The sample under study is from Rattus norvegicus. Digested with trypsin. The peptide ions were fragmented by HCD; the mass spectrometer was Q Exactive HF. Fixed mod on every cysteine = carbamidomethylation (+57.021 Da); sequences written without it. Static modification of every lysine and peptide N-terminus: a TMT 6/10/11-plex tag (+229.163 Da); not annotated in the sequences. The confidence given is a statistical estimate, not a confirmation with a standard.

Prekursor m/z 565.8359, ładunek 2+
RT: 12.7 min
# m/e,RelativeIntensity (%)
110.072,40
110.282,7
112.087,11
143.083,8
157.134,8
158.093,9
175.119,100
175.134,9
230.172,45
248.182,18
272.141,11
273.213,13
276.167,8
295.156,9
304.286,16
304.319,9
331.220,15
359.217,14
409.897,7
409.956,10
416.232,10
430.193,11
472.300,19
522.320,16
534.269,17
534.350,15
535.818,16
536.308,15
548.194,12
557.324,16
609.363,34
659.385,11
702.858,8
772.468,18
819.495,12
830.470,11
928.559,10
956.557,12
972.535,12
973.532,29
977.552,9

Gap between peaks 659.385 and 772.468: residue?
The residue mass of leucine or isoleucine (L/I) is 113.084, which matches the gap of 113.083.

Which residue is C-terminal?
Arginine (R).

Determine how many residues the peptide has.
Length: 7 residues.

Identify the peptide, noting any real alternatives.
1) ELHPLHR, probability 95%

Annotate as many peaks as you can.
110.072 → H immonium
112.087 → R-NH3 immonium
158.093 → y1-NH3
175.119 → y1
230.172 → whole tag
295.156 → y2-NH3
331.220 → a1
359.217 → b1
472.300 → b2
522.320 → y4
557.324 → parent-NH3++
609.363 → b3
659.385 → y5
772.468 → y6
819.495 → b5
956.557 → b6

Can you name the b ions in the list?
b1, b2, b3, b5 and b6.

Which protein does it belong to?
RNA pseudouridine synthase domain containing 2 (Rpusd2, D4ACD4), residues 294 to 300.

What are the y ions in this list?
y1, y4, y5 and y6.